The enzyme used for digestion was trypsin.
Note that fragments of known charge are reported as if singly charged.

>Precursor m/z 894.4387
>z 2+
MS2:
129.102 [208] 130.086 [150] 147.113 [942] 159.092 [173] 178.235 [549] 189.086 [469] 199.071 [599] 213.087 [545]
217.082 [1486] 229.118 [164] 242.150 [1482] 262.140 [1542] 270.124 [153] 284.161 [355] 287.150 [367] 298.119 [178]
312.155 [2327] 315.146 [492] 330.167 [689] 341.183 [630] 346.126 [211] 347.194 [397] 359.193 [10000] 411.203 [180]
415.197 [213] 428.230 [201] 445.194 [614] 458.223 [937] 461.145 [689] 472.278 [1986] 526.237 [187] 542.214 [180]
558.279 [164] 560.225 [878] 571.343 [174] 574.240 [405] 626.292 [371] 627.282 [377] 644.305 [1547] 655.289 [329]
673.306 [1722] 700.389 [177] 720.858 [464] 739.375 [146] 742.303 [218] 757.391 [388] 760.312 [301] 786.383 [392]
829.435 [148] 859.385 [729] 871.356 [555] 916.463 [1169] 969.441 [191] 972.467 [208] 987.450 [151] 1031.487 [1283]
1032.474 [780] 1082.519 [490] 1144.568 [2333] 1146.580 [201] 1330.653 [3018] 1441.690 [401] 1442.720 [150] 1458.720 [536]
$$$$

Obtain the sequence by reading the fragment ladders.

With a charge of 2+, the precursor at m/z 894.4387 amounts to 1786.863 Da as a neutral molecule.

The y-ion series, read from the C-terminus, with a start of 19.018 (water plus a proton):
y1 147.113: +128.095 = K
y2 262.140: +115.027 = D
y3 359.193: +97.053 = P
y4 472.278: +113.085 = L/I
y5 571.343: +99.065 = V
y6 700.389: +129.046 = E
y7 829.435: +129.046 = E
y8 916.463: +87.028 = S
y9 1031.487: +115.024 = D
y10 1144.568: +113.081 = L/I
y11 1330.653: +186.085 = W
y12 1458.720: +128.067 = Q
Last y ion to MH+: 329.15 = a stretch of undetermined residues

b-ion series, N-terminus onward, starting at 1.007 (a proton):
b2 217.082: +216.075 = possibly D + T, or E + S
b3 330.167: +113.085 = L/I
b4 458.223: +128.056 = Q
b5 644.305: +186.082 = W
b6 757.391: +113.086 = L/I

What the steps support is [gap 216.075]LQWLDSEEVLPDK; they leave the rest open. Leu and Ile weigh the same, so both are written L.

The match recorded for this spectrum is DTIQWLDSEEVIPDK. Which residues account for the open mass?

216.075: DT, 216.075 by calculation
Peptide mass: 1786.863 Da (calculated).

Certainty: 99%
Assignments: y1-18 at 129.102 | y1-17 at 130.086 | y1 at 147.113 | immonium W at 159.092 | a2 at 189.086 | b2-18 at 199.071 | int(PD) at 213.087 | b2 at 217.082 | int(LD) at 229.118 | int(IQ) at 242.150 | y2 at 262.140 | int(QW-28) at 287.150 | b3-18 at 312.155 | int(QW) at 315.146 | b3 at 330.167 | y3-18 at 341.183 | int(SEE) at 346.126 | y3 at 359.193 | int(WLD) at 415.197 | int(IQW) at 428.230 | int(LDSE) at 445.194 | b4 at 458.223 | y4 at 472.278 | y5 at 571.343 | b5-18 at 626.292 | b5-17 at 627.282 | b5 at 644.305 | y6 at 700.389 | y12-18(2+) at 720.858 | b6-18 at 739.375 | b6 at 757.391 | y7 at 829.435 | y8 at 916.463 | y9 at 1031.487 | y10 at 1144.568 | y11 at 1330.653 | y12-17 at 1441.690 | y12 at 1458.720